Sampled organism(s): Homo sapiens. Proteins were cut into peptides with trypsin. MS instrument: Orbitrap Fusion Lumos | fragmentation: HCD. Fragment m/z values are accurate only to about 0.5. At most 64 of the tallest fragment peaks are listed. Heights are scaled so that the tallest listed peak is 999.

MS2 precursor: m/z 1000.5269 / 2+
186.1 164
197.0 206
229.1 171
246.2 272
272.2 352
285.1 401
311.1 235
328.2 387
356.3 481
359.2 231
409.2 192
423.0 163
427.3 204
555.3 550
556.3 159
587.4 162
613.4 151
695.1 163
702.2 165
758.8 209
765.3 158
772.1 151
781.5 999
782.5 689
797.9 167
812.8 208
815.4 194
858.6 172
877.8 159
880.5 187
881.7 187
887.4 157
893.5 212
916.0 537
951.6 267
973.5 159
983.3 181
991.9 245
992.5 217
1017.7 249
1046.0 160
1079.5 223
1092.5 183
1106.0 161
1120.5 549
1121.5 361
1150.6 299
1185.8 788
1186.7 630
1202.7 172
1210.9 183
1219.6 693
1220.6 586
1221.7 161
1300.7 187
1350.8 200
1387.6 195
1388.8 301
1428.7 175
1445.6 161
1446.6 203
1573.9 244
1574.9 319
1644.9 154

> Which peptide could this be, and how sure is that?
AVNAAGESDPAHVPEPVLVK, high, 99%

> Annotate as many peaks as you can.
m/z 229.1: y2-NH3
m/z 246.2: y2
m/z 285.1: b3
m/z 328.2: a4
m/z 356.3: b4
m/z 359.2: y3
m/z 409.2: b5-H2O
m/z 427.3: b5
m/z 555.3: y5
m/z 556.3: y5 M+1
m/z 613.4: b7
m/z 758.8: y14++
m/z 772.1: b16++
m/z 781.5: y7
m/z 815.4: b9
m/z 858.6: y17++
m/z 880.5: y8
m/z 983.3: b11
m/z 991.9: precursor-H2O++
m/z 1017.7: y9
m/z 1092.5: a12
m/z 1120.5: b12
m/z 1121.5: b12 M+1
m/z 1185.8: y11
m/z 1186.7: y11 M+1
m/z 1219.6: b13
m/z 1220.6: b13 M+1
m/z 1300.7: y12
m/z 1428.7: b15-NH3
m/z 1445.6: b15
m/z 1573.9: y15
m/z 1644.9: y16

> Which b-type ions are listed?
b3, b4, b5, b7, b9, b11, b12, b13, b15 and b16.

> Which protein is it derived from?
Titin (TTN, Q8WZ42), residues 18118 to 18137.

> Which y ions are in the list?
y2, y3, y5, y7, y8, y9, y11, y12, y14, y15, y16 and y17.